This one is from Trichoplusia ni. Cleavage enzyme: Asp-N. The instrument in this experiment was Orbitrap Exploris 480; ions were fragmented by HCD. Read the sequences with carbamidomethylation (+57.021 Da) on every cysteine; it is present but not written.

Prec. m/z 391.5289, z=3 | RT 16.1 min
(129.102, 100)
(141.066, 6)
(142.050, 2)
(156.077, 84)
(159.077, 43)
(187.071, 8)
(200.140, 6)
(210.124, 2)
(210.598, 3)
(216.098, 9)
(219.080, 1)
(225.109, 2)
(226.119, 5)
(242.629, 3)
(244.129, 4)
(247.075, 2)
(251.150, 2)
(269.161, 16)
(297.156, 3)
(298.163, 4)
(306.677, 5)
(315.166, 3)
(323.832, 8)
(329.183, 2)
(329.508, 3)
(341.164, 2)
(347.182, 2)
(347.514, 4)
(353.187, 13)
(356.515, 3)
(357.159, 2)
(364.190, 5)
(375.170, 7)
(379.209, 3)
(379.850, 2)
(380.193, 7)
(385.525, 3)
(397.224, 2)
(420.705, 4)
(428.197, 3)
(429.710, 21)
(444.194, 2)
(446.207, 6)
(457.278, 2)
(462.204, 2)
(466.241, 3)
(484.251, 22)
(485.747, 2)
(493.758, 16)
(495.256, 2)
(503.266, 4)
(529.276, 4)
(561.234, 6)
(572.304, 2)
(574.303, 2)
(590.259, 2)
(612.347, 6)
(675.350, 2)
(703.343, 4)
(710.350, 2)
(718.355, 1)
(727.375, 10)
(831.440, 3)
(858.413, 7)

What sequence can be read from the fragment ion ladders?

The precursor sits at m/z 391.5289 with charge 3+, so the neutral mass is 1171.565 Da.

y series | from C-terminus | start H2O + H+ (19.018):
y1 156.077: +137.059 = H
y2 269.161: +113.084 = L/I
y3 397.224: +128.063 = Q
y4 484.251: +87.027 = S
y5 612.347: +128.096 = K
y6 727.375: +115.028 = D
y7 858.413: +131.038 = M
Interval from the last y ion to the full peptide (MH+): 314.16 = possibly K + W (order not shown)

b series, read from the N-terminus, starting from a proton (1.007):
b? 187.071: +186.064 = possibly W, or A + D, or E + G (order not shown)
b? 315.166: +128.095 = K
b? 446.207: +131.041 = M
b? 561.234: +115.027 = D

Result: [186.064]KMDKSQLH, incomplete where a mass is shown. Mass does not tell L from I, so L stands for either.

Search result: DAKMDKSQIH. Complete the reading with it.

DA weighs 186.064, for the gap of 186.064.
The whole peptide comes to 1171.566 Da, against 1171.565 measured.

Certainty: 99%
Matched peaks:
y1	156.077
a2	159.077
b2	187.071
AK internal	200.140
SQ internal	216.098
MD-CO internal	219.080
y4++	242.629
DK internal	244.129
MD internal	247.075
y2-H2O	251.150
y2	269.161
b3-H2O	297.156
y5-NH3++	298.163
y5++	306.677
b3	315.166
SQI internal	329.183
y8+++	329.508
y9+++	353.187
y6++	364.190
KMD internal	375.170
y3-H2O	379.209
y3-NH3	380.193
prec-H2O+++	385.525
y3	397.224
y7-H2O++	420.705
b4-H2O	428.197
y7++	429.710
b4	446.207
KSQI internal	457.278
MDKS internal	462.204
y4-H2O	466.241
y4	484.251
y8++	493.758
KMDK internal	503.266
y9++	529.276
b5	561.234
y5	612.347
y6-NH3	710.350
y6	727.375
y7	858.413